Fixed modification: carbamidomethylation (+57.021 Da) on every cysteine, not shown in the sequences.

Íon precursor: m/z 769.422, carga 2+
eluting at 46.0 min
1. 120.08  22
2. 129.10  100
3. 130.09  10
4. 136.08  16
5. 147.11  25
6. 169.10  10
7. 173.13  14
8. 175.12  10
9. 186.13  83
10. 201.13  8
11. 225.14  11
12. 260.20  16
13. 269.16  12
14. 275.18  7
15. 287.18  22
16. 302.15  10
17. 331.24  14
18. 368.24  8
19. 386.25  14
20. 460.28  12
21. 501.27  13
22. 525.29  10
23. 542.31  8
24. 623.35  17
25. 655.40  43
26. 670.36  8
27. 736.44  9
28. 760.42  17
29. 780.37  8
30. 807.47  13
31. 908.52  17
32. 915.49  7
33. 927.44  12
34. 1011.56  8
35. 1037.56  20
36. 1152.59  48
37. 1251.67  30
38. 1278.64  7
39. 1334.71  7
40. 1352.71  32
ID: GKTVDETALYEALK
Certainty: very strong, 99%
Close rivals: -
PTMs: none | Calculated monoisotopic mass: 1536.8035 Da | Precursor neutral mass: 1536.829 Da | Residues whose order the peaks leave open: G1-K2
Peak identities:
1. 120.08  22 unassigned
2. 129.10  100 y1-H2O
3. 130.09  10 y1-NH3
4. 136.08  16 Y immonium
5. 147.11  25 y1
6. 169.10  10 b2-NH3
7. 173.13  14 int TV-CO
8. 175.12  10 unassigned
9. 186.13  83 b2
10. 201.13  8 int TV
11. 225.14  11 unassigned
12. 260.20  16 y2
13. 269.16  12 b3-H2O
14. 275.18  7 unassigned
15. 287.18  22 b3
16. 302.15  10 unassigned
17. 331.24  14 y3
18. 368.24  8 b4-H2O
19. 386.25  14 b4
20. 460.28  12 y4
21. 501.27  13 b5
22. 525.29  10 unassigned
23. 542.31  8 unassigned
24. 623.35  17 y5
25. 655.40  43 unassigned
26. 670.36  8 unassigned
27. 736.44  9 y6
28. 760.42  17 precursor-H2O 2+
29. 780.37  8 unassigned
30. 807.47  13 y7
31. 908.52  17 y8
32. 915.49  7 b9
33. 927.44  12 unassigned
34. 1011.56  8 unassigned
35. 1037.56  20 y9
36. 1152.59  48 y10
37. 1251.67  30 y11
38. 1278.64  7 b12
39. 1334.71  7 y12-H2O
40. 1352.71  32 y12

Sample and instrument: The peptides result from digestion with trypsin. Recorded with HCD fragmentation (instrument: Q Exactive HF-X).